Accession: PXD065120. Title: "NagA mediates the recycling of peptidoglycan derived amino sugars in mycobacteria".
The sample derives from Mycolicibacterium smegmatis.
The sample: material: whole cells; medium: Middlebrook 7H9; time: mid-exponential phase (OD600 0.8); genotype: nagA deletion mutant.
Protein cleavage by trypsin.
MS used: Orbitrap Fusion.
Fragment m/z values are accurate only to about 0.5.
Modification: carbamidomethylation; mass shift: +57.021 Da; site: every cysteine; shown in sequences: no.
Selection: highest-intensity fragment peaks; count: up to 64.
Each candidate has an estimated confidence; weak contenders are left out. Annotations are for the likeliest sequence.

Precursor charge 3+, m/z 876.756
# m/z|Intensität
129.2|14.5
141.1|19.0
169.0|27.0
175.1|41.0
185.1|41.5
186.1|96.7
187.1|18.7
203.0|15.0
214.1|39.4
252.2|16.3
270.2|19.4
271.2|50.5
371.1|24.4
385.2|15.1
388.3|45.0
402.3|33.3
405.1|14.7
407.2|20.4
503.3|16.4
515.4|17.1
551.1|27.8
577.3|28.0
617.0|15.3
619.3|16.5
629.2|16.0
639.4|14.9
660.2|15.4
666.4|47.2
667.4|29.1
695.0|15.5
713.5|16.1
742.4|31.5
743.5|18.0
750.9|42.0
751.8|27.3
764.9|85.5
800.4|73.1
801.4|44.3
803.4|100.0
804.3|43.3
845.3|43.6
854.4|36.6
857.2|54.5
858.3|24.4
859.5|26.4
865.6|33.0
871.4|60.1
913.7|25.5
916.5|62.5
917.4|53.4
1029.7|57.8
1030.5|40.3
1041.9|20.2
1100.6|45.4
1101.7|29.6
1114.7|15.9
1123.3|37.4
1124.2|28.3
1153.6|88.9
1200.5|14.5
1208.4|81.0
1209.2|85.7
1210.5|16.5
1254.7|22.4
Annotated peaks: {"y1": 175.1, "a2": 186.1, "b2": 214.1, "y4++": 252.2, "b3": 271.2, "y3": 388.3, "y6++": 402.3, "y4": 503.3, "y8++": 515.4, "y9++ or b10-H2O++": 551.1, "y10++": 619.3, "y5": 666.4, "y18+++": 695.0, "b14++": 764.9, "b15++": 800.4, "y6": 803.4, "y6 13C": 804.3, "b16++": 857.2, "b17++": 913.7, "y7": 916.5, "y8": 1029.7, "y8 13C": 1030.5, "y18++": 1041.9, "y9": 1100.6, "y9 13C": 1101.7, "y19++": 1123.3, "y21++": 1208.4}
ID: NVGLYGERDNEGSHALIHYDNVR
Confidence: confident, 99%
Alternative assignments: nothing close
PTMs: none
Calculated mass: 2627.2477 Da
Intensity explained: 53%
Backbone bonds with an ion: 13 of 22
Source protein: Acyl-CoA dehydrogenase (MSMEG_4826, A0R1P4)
Residues whose order the peaks leave open: N1-V2, G6-S13, N21-V22